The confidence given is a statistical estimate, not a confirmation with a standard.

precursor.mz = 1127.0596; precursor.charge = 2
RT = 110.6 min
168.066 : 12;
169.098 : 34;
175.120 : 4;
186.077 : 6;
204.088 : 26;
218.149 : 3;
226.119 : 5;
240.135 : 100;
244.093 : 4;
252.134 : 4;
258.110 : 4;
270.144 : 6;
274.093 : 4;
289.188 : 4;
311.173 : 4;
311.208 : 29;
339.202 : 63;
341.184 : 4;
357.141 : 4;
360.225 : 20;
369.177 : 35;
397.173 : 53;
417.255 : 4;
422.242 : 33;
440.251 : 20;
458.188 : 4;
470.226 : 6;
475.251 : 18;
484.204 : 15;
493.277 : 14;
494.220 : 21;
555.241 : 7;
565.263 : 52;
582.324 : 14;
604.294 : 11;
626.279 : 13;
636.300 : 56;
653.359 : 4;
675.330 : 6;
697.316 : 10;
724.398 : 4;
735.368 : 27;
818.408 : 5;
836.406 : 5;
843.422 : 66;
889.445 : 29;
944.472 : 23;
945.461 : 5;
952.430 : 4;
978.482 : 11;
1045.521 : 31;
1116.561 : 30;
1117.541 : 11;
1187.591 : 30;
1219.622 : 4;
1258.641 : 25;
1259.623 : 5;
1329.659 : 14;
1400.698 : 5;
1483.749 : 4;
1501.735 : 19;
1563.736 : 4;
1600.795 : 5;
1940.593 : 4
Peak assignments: 218.149 (y2 +AK); 289.188 (y3 +A); 360.225 (y4 +A); 475.251 (y5 +D); 604.294 (y6 +E); 675.330 (y7 +A); 843.422 (y9 +PA); 944.472 (y10 +T); 1045.521 (y11 +T); 1116.561 (y12 +A); 1187.591 (y13 +A); 1258.641 (y14 +A); 1329.659 (y15 +A); 1400.698 (y16 +A); 1501.735 (y17 +T); 1600.795 (y18 +V); 1483.749 (y17-H2O); 397.173 (b4-NH3); 494.220 (b5-NH3); 565.263 (b6-NH3); 636.300 (b7-NH3); 735.368 (b8-NH3); 836.406 (b9-NH3); 978.482 (b11-NH3); 169.098 (internal PA); 240.135 (internal PAA); 252.134 (internal TPA-H2O); 258.110 (internal DAA); 270.144 (internal TPA); 339.202 (internal VPAA); 341.184 (internal TPAA); 369.177 (internal PAAE); 440.251 (internal PAAVT); 484.204 (internal PAAED); 555.241 (internal PAAEDA)
Leading candidate: QADVPAAVTAAAAATTPAAEDAAAK, fairly high
Modified residues: none | Molecular formula: C95H157N27O36 | Bond coverage: 16 of 24 | From protein: Neuromodulin (GAP43, Q6S9D9) | Residues: 170-194 | Stretches of unproven order: Q1-A7, P17-A18, A24-K25

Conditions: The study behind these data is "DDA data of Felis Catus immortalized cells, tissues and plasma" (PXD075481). This one is from Felis catus. Experimental condition: material: brain tissue; health: healthy. The peptides result from digestion with trypsin. Instrument = Q Exactive HF; fragmentation = HCD.